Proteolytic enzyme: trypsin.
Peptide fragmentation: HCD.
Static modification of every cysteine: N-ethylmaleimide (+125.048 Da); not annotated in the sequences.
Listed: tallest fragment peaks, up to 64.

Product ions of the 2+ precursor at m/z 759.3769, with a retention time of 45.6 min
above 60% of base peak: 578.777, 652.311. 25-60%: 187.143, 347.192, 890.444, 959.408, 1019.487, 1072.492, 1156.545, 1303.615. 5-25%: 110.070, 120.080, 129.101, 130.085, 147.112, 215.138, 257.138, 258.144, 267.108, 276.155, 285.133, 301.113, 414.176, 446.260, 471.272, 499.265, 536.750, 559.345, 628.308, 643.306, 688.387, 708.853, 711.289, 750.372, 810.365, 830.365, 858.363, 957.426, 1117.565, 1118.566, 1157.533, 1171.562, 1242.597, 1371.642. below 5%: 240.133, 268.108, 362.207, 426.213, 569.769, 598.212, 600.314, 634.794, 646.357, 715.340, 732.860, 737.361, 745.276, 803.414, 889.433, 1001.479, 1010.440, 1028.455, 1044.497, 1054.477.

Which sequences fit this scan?
TIFHESDELVAEK
Estimated confidence: 0.99

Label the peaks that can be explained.
  110.070 imm. H
  120.080 imm. F
  129.101 y1-18
  130.085 y1-17
  147.112 y1
  187.143 a2
  215.138 b2
  257.138 internal-FH-28
  258.144 y2-18
  267.108 internal-HE
  276.155 y2
  285.133 internal-FH
  347.192 y3
  362.207 b3
  414.176 internal-FHE
  446.260 y4
  471.272 a4
  499.265 b4
  536.750 b9^2
  559.345 y5
  569.769 y10-18^2
  578.777 y10^2
  600.314 a5
  628.308 b5
  643.306 y11-18^2
  652.311 y11^2
  688.387 y6
  708.853 y12^2
  715.340 b6
  750.372 prec-18^2
  803.414 y7
  830.365 b7
  890.444 y8
  959.408 b8
  1001.479 y9-18
  1019.487 y9
  1044.497 a9
  1054.477 b9-18
  1072.492 b9
  1156.545 y10
  1171.562 b10
  1242.597 b11
  1303.615 y11
  1371.642 b12